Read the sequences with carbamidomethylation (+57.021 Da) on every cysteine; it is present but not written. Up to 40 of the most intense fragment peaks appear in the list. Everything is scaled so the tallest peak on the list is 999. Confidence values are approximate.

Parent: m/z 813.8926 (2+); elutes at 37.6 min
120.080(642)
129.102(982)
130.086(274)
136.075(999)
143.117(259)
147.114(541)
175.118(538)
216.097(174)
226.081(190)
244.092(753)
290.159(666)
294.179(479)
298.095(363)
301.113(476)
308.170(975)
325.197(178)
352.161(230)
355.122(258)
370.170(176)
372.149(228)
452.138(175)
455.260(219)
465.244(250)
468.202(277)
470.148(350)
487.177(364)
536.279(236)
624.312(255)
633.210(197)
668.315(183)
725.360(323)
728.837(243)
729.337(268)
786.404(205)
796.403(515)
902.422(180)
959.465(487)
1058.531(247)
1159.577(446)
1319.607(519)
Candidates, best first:
  GIHCTVYATGCIFK (0.99)
Modifications: only the fixed ones; Chemical formula: C72H111N19O20S2; Monoisotopic mass: 1625.7694 Da; Cleavages seen: 10 of 13; Species: Phaeodactylum tricornutum; Residues the ladder does not order: G1-I2, G10-I12
Explained peaks:
  120.08 imm F
  129.10 y1-H2O
  130.09 y1-NH3
  136.08 imm Y
  143.12 a2
  147.11 y1
  290.16 b3-H2O
  294.18 y2
  298.10 internal HC
  308.17 b3
  468.20 b4
  624.31 y5
  668.32 b6
  725.36 y6
  728.84 y12^2
  729.34 y12^2 M+1
  796.40 y7
  902.42 b8
  959.47 y8
  1058.53 y9
  1159.58 y10
  1319.61 y11

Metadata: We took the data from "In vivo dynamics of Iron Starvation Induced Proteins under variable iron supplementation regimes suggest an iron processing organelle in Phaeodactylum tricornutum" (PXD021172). The sample was prepared from Phaeodactylum tricornutum. The study follows the in vivo localisation of fluorescently tagged iron starvation induced proteins in the diatom Phaeodactylum tricornutum under different iron sources and iron status. A global proteomic analysis compared iron-deficient cells with iron-deficient cells exposed to the siderophore-analogue gallium-desferrichrome (Ga(III)-DFCH) to identify cellular responses to siderophores. Experimental condition: material: cells. Cleaved with trypsin. Data were collected on Q Exactive Plus.